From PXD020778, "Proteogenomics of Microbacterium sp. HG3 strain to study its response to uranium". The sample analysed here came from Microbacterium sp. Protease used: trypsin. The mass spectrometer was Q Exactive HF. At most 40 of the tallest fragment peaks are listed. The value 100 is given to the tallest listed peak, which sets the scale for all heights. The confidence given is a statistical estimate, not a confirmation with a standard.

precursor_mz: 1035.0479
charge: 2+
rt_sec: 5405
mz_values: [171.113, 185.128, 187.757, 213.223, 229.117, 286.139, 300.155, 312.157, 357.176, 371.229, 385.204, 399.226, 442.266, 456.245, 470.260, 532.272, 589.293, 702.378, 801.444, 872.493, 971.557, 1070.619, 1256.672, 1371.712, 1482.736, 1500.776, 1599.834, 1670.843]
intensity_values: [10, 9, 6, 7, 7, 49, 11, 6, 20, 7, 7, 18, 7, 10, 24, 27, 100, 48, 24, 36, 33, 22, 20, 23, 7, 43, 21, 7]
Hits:
#1 GIDLAVEDGEVVAVIGPSGSGK 0.90
PTMs: none
Theoretical neutral mass: 2068.0688 Da
Mass error: +6.0 ppm
Explained intensity: 91%
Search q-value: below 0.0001
Ions assigned:
171.11  b2
185.13  internal-LA
229.12  internal-ID
286.14  b3
300.16  internal-DLA
371.23  a4
399.23  b4
442.27  a5
470.26  b5
532.27  y6
589.29  y7
702.38  y8
801.44  y9
872.49  y10
971.56  y11
1070.62  y12
1256.67  y14
1371.71  y15
1482.74  y16-H2O
1500.78  y16
1599.83  y17
1670.84  y18